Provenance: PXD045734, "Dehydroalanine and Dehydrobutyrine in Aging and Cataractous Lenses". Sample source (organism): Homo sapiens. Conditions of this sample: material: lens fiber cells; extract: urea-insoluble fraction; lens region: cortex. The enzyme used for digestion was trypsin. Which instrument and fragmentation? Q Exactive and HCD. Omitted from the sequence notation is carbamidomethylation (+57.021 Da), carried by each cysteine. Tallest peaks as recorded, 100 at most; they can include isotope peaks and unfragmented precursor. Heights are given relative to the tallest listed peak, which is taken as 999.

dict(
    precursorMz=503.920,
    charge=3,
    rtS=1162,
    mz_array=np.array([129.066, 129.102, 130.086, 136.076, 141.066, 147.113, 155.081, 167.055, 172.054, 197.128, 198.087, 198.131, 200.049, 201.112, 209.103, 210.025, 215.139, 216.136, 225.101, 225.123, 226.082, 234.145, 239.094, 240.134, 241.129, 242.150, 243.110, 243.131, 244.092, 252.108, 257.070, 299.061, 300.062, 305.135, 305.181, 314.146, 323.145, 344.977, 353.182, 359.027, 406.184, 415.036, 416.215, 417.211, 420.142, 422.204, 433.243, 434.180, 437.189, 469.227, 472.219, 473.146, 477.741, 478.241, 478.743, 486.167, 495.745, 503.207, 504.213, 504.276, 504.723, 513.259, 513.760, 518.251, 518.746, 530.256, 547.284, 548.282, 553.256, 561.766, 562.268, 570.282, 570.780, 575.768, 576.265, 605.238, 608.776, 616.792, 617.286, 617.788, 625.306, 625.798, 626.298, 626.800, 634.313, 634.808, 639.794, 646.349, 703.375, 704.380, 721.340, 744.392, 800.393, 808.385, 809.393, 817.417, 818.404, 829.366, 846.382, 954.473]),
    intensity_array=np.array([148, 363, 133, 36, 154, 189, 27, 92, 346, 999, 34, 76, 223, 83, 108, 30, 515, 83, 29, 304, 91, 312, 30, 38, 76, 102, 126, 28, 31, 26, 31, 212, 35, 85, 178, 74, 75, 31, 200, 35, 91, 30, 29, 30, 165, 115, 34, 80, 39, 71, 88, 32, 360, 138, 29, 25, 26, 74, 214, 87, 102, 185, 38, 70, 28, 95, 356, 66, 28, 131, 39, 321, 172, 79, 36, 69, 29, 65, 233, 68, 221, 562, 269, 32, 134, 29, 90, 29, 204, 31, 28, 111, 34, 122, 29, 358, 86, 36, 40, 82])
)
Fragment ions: y1-18 at 129.102 | y1-17 at 130.086 | y1 at 147.113 | internal AH at 209.103 | a2 at 215.139 | y2-18 at 216.136 | b2-18 at 225.123 | y2 at 234.145 | internal LQ at 242.150 | internal QN at 243.110 | b2 at 243.131 | internal HN at 252.108 | y3 at 305.181 | internal QNA at 314.146 | internal NAH at 323.145 | b3-18 at 353.182 | y4-17 at 416.215 | y4 at 433.243 | internal NAHN at 437.189 | y9-17(2+) at 469.227 | y9(2+) at 477.741 | y9(2+) isotope at 478.241 | y9(2+) 2nd isotope at 478.743 | y10(2+) at 513.259 | y10(2+) isotope at 513.760 | y5-17 at 530.256 | y5 at 547.284 | y5 isotope at 548.282 | y11-17(2+) at 561.766 | y11-17(2+) isotope at 562.268 | y11(2+) at 570.282 | y11(2+) isotope at 570.780 | y12-18(2+) at 625.306 | y12-17(2+) at 625.798 | y12-17(2+) isotope at 626.298 | y12-17(2+) 2nd isotope at 626.800 | y12(2+) at 634.313 | y6 at 646.349 | y7 at 703.375 | y7 isotope at 704.380 | y8-17 at 800.393 | y8 at 817.417 | b8-18 at 846.382 | y9 at 954.473
Possible identities:
* ELQNAHNGVNQASK: high, 99%
Cleavages seen: 12 of 13 | Organism: Homo sapiens | Observed mass: 1508.738 Da